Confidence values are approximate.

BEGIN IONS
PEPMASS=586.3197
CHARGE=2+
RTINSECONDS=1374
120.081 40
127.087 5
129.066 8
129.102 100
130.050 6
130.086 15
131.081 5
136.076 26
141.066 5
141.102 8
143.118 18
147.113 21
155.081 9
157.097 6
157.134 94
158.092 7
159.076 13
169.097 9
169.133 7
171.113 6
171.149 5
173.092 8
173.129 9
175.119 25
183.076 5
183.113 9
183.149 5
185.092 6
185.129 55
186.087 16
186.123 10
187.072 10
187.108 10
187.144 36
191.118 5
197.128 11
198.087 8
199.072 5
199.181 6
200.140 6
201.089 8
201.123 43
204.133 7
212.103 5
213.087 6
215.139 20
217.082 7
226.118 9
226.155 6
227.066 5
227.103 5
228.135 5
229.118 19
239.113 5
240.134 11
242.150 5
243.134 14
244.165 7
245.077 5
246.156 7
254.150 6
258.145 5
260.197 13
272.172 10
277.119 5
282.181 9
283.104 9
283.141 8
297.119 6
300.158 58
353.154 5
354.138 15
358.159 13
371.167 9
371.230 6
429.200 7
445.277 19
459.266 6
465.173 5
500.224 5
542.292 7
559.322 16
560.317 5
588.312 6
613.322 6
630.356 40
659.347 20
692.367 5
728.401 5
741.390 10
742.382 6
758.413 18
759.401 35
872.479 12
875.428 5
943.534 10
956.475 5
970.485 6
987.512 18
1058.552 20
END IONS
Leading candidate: LADLEANGQIK
Confidence: very strong, 99%
Chemical formula: C50H86N14O18 | Calculated mass: 1170.6245 Da | Mass error: +0.3 ppm | Backbone bonds with an ion: 9 of 10 | Termini: one end was not made by the enzyme | Residues the ladder does not order: G8-Q9
Peak annotations:
| m/z | ion |
|---|---|
| 147.113 | y1 |
| 260.197 | y2 |
| 445.277 | y4 |
| 559.322 | y5 |
| 630.356 | y6 |
| 759.401 | y7 |
| 872.479 | y8 |
| 987.512 | y9 |
| 1058.552 | y10 |
| 185.129 | b2 |
| 300.158 | b3 |
| 613.322 | b6 |
| 129.102 | y1-H2O |
| 130.086 | y1-NH3 |
| 371.230 | y3-NH3 |
| 741.390 | y7-H2O |
| 742.382 | y7-NH3 |
| 970.485 | y9-NH3 |
| 157.134 | a2 |
| 358.159 | int DLE |
| 371.167 | int ANGQ |
| 429.200 | int ADLE |

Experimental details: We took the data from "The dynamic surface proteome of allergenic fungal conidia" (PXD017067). Conditions of this sample: organism: Alternaria alternata; material: resting conidia. Proteolysis was carried out with trypsin. Note that the instrument was Q Exactive.